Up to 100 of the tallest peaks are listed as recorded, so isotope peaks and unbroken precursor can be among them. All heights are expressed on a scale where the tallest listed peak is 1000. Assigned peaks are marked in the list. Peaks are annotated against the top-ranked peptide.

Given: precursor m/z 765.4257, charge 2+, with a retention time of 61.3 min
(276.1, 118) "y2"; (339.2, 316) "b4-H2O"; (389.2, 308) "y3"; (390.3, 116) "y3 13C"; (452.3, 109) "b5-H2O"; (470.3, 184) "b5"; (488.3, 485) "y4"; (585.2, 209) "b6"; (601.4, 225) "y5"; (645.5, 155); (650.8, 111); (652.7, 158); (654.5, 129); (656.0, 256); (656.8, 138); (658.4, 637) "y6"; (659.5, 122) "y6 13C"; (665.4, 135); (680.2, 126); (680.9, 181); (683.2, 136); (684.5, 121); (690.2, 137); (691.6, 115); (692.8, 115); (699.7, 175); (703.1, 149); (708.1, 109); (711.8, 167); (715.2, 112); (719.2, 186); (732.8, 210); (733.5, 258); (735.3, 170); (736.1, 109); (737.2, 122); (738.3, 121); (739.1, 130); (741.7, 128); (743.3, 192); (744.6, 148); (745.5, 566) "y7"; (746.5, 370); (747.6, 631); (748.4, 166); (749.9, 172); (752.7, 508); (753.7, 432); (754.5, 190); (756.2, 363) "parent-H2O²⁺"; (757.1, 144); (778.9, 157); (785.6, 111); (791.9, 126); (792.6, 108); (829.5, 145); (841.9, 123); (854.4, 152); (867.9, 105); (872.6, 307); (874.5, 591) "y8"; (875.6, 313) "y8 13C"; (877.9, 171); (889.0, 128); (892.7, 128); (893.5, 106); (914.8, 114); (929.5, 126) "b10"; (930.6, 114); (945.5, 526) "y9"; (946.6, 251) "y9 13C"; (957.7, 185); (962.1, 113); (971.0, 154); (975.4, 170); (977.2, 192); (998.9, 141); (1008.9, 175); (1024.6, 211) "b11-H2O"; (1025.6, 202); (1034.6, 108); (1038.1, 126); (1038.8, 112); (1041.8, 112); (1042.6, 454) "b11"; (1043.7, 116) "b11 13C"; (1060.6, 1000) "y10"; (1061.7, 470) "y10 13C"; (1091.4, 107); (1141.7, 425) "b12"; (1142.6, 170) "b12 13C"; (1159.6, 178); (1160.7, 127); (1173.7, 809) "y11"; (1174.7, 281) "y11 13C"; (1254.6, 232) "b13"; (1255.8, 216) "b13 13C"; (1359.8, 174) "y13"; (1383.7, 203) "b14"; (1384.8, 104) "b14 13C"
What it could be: {"GISVIDAESGIVIEK": 0.99}
Mods: none
Chemical formula: C67H116N16O24
Theoretical neutral mass: 1528.8348 Da
Precursor error: +1.3 ppm
Intensity explained: 48%
From protein: Lipoprotein (CD630_10800, Q18AT3)
Neutral mass: 1528.837 Da
Order not shown by the fragments: G1-I2, S3-V4

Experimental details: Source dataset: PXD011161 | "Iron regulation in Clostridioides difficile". The biological material was derived from Clostridioides difficile 050-P50-2011. Sample details: material: cells (cytoplasmic proteome); genotype: wild type; treatment: low iron; dose: 0.2 µM iron; time: exponential growth phase; medium: Clostridium difficile minimal medium (CDMM). Enzymatic digestion was performed using trypsin. The fragmentation method was CID, and the measurements were made on LTQ Orbitrap Elite. Fragments were measured at unit resolution, so match them within 0.5 m/z.